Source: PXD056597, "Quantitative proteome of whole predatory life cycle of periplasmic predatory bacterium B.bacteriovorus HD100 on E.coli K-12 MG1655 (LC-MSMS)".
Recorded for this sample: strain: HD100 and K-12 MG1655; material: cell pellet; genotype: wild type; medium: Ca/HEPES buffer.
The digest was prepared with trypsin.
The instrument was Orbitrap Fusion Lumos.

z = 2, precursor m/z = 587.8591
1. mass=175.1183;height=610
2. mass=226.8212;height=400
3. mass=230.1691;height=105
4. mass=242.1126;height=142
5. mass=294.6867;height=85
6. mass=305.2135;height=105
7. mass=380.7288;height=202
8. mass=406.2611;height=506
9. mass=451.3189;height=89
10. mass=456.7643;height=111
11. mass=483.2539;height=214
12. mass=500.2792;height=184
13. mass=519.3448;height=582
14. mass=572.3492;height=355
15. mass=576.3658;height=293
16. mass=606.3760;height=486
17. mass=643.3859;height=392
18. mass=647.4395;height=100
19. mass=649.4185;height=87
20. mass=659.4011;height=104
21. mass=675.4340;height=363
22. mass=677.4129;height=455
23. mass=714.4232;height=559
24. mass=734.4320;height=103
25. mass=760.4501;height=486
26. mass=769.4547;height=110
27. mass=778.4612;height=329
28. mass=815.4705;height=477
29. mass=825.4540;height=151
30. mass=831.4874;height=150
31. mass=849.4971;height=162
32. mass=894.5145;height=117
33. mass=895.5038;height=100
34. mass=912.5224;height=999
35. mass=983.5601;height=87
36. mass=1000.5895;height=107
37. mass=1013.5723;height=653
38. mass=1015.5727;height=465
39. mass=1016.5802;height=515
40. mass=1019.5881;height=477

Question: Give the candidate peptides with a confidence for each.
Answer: [+304.2071]-TLGVPLDR (confidence 98%)

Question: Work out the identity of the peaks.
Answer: 175.12 y1, 500.28 y4, 769.45 y7, 406.26 b1, 519.34 b2, 576.37 b3, 675.43 b4, 1000.59 b7, 483.25 y4-NH3, 647.44 a4, 305.21 whole tag
Looks chimeric with: [+304.2071]-TISATAPTAAGQVLR/3 at m/z 587.68, with 572.35 y5, 606.38 b3, 643.39 y6, 677.41 b4, 714.42 y7, 778.46 b5, 815.47 y8, 849.50 b6, 912.52 y9, 983.56 y10